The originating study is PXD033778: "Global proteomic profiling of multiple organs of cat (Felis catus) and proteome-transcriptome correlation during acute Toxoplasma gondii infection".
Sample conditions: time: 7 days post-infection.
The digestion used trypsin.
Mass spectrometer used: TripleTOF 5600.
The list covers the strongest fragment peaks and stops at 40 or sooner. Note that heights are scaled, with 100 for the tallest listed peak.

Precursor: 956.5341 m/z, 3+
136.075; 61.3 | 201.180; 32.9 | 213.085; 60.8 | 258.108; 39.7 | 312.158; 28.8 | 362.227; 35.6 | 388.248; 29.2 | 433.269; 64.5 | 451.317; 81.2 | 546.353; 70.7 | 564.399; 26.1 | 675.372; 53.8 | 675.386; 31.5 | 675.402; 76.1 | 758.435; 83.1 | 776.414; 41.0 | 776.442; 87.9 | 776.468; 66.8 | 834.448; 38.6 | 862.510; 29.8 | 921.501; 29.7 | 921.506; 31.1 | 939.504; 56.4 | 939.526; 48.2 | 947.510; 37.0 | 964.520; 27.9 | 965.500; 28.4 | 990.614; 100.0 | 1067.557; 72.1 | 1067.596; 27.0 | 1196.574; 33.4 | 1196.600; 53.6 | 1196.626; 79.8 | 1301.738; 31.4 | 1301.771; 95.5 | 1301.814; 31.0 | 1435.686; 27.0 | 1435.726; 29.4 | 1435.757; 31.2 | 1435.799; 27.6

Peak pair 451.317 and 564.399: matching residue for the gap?
Gap of 113.082 observed, consistent with residue mass 113.084 for leucine or isoleucine (L/I).

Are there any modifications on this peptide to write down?
Yes. The peptide carries the following: an iTRAQ 8-plex tag on the N-terminus and an iTRAQ 8-plex tag on K21.

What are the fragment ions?
y1 +K(itraq8) = 451.317 | y2 +L = 564.399 | y6 = 990.614 | y9 +PDV = 1301.771 | b1 +(itraq8)-G = 362.227 | b2 +A = 433.269 | b3 +I = 546.353 | b4 +E = 675.402 | b5 +T = 776.442 | b6 +Y = 939.504 | b7 +Q = 1067.557 | b8 +E = 1196.600 | y4-NH3^2+ = 388.248 | b5-H2O = 758.435 | b6-H2O = 921.501 | b11-H2O = 1435.726 | int. PD = 213.085 | int. QE = 258.108 | immonium Y = 136.075

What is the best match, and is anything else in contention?
1. (itraq8)-GAIETYQEVASLPDVPTDLLK(itraq8) - 99%

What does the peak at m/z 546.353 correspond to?
The m/z 546.353 peak is b3, meaning the first 3 residues (GAI), charge 1+.